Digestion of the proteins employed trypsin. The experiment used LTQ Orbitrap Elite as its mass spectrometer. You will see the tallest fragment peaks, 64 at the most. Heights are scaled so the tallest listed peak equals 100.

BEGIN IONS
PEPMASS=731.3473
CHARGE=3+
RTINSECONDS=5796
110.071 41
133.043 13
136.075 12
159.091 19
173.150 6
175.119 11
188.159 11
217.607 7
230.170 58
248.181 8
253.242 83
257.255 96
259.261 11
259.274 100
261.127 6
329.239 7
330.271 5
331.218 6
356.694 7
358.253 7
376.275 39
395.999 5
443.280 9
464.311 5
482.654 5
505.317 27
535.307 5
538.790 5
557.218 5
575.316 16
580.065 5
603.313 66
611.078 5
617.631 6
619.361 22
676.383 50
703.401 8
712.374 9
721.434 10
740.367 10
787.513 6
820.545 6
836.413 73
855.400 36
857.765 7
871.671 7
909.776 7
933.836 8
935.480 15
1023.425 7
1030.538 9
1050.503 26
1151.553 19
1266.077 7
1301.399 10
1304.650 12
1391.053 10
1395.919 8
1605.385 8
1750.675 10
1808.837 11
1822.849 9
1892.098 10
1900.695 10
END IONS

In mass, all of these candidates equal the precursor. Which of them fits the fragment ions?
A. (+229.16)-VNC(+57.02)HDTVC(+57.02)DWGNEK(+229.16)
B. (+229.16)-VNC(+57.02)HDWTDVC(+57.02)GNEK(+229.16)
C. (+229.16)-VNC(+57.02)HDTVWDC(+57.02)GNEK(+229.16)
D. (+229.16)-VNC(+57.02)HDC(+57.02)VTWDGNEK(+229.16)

Option B. Matched b and y ions: 9 for A, 13 for B, 10 for C and 9 for D.

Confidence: 99%
Peaks accounted for:
  836.413 y_5
  603.313 b_3
  230.170 tag ion
  676.383 y_4
  110.071 immonium H
  376.275 y_1
  855.400 b_5
  505.317 y_2
  1050.503 y_7
  619.361 y_3
  1151.553 y_8
  159.091 immonium W
  575.316 a_3
  935.480 y_6
  133.043 immonium C(cam)
  740.367 b_4
  443.280 b_2
  712.374 a_4
  329.239 b_1